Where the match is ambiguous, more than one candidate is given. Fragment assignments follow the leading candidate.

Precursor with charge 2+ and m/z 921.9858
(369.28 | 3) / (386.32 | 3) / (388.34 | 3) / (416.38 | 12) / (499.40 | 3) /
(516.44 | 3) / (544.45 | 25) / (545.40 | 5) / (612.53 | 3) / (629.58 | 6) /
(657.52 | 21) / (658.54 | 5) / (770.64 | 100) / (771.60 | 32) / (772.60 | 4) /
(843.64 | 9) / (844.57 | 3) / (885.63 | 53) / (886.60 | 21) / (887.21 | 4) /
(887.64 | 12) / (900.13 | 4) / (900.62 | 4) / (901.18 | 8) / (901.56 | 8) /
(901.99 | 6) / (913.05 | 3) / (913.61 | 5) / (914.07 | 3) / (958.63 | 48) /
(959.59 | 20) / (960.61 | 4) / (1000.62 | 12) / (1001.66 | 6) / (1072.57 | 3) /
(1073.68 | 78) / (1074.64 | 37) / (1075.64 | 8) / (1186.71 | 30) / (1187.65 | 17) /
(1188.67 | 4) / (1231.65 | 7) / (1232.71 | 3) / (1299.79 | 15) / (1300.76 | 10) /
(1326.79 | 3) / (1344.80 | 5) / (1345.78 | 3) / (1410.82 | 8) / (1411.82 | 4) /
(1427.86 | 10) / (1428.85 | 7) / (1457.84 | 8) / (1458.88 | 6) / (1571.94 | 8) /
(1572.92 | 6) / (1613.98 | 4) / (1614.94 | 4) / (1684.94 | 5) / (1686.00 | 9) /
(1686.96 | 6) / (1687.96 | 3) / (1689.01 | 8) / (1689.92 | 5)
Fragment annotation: y3 at 386.32, y4 at 499.40, y5 at 612.53, y7 at 770.64, y8 at 885.63, y9 at 1000.62, y10 at 1186.71, y11 at 1299.79, y12 at 1427.86, b1 at 416.38, b2 at 544.45, b3 at 657.52, b4 at 843.64, b5 at 958.63, b6 at 1073.68, b8 at 1231.65, b9 at 1344.80, b10 at 1457.84, b11 at 1571.94, y3-NH3 at 369.28, y12-NH3 at 1410.82, b9-H2O at 1326.79, a1 at 388.34, a2 at 516.44, a3 at 629.58, b2+i at 545.40, b3+i at 658.54, y7+i at 771.60, b4+i at 844.57, y8+i at 886.60, b5+i at 959.59, y9+i at 1001.66, b6+i at 1074.64, y10+i at 1187.65, b8+i at 1232.71, y11+i at 1300.76, b9+i at 1345.78, y12-NH3+i at 1411.82, y12+i at 1428.85, b10+i at 1458.88, b11+i at 1572.92
Proposed peptides:
1. (tmt)-WQIWDN(deam)GTIINPR, 95%
PTMs: a TMT 6/10/11-plex tag on the N-terminus and deamidation on N6
Formula: C82[13C]4H128N21[15N]O23
Monoisotopic mass: 1841.9627 Da
Precursor error: -3.1 ppm
Explained intensity: 84%
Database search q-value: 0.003

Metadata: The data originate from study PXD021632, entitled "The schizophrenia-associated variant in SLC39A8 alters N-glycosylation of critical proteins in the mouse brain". Recorded for this sample: organism: Mus musculus; material: cerebral cortex; time: adult; extract: N-glycopeptides (HILIC and multi-lectin enrichment, PNGase F deglycosylated); fraction: 11. The proteins underwent trypsin digestion. Fragment spectra were generated by CID and measured on Orbitrap Fusion Lumos. The fragment scans are low resolution (about ±0.5 m/z).